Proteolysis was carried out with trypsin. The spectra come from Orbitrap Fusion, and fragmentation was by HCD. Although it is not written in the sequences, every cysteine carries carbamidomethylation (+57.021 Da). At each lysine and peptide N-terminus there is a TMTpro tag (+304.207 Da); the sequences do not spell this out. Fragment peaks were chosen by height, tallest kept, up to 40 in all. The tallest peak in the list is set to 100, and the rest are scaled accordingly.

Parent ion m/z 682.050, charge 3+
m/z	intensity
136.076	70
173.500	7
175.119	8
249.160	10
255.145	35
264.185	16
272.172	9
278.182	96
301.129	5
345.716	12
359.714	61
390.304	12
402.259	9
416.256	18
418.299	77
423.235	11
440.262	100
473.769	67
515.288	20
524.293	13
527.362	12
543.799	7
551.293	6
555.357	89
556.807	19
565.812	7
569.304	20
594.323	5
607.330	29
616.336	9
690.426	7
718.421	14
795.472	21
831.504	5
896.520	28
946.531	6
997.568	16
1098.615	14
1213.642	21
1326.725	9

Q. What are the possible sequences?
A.
1. IHYLDTTTLIEPAPR (near certain, 99%)

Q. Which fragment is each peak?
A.
175.119	y1 +R
272.172	y2 +P
440.262	y4 +PA
569.304	y5 +E
795.472	y7 +LI
896.520	y8 +T
997.568	y9 +T
1098.615	y10 +T
1213.642	y11 +D
607.330	y11(2+)
1326.725	y12 +L
418.299	b1 +I
555.357	b2 +H
278.182	b2(2+)
718.421	b3 +Y
359.714	b3(2+)
831.504	b4 +L
416.256	b4(2+)
946.531	b5 +D
473.769	b5(2+)
524.293	b6(2+) +T
255.145	y2-NH3
423.235	y4-NH3
551.293	y5-H2O
515.288	b6-H2O(2+)
565.812	b7-H2O(2+)
616.336	b8-H2O(2+)
390.304	a1
527.362	a2
690.426	a3
301.129	internal HY
136.076	Y immonium

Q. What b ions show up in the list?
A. b1, b2, b3, b4, b5 and b6.